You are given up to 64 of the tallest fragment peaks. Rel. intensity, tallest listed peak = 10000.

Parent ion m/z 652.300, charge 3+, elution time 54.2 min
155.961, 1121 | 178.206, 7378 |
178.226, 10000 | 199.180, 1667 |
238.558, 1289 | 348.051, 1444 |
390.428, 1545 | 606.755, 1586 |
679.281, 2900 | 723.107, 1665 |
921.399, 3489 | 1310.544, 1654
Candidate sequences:
#1 TDK(gg)TMTELEIDM(ox)NQR, 60%
Measured neutral mass: 1953.878 Da
What each peak is:
b7 921.40
y5 679.28

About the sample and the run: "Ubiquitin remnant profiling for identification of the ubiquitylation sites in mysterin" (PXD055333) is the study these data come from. The sample is from Homo sapiens. Sample details: strain: HEK293T; material: cells; genotype: mysterin RING finger mutant (H4014N) overexpression; extract: K-ε-GG ubiquitin remnant peptide enrichment. The enzyme used for digestion was trypsin. How were the spectra acquired? On Orbitrap Fusion Lumos, using HCD.